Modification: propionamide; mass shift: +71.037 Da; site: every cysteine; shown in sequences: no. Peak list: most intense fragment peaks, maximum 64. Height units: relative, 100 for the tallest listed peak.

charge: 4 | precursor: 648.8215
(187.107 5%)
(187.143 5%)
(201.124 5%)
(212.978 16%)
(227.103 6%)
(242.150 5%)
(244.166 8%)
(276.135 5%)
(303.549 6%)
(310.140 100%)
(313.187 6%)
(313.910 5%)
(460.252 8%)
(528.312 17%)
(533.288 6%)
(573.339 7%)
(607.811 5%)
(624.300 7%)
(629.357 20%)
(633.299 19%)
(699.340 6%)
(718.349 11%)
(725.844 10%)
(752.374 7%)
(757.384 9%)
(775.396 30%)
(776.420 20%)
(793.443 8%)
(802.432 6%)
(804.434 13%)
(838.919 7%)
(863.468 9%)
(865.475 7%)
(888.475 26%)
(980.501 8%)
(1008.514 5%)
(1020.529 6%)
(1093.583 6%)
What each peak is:
244.166,y2 +PK
528.312,y5 +GLN
629.357,y6 +T
776.420,y7 +F
863.468,y8 +S
633.299,b11++
718.349,b13++ +IG
624.300,b11-H2O++
Leading candidate: TPGTWNHITEQIGM(+15.99)FSFTGLNPK
ID confidence: 90%
Modifications: oxidation on M14 | Elemental formula: C117H174N30O35S | Monoisotopic mass: 2591.2479 Da | Matched intensity: 24% | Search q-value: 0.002 | Species: Bos taurus

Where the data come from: Sample species: Bos taurus. Sample conditions: strain: German Holstein; material: kidney cortex and medulla; medium: total mixed ration, 15% crude protein. Digestion of the proteins employed trypsin. The mass spectrometer was Q Exactive HF.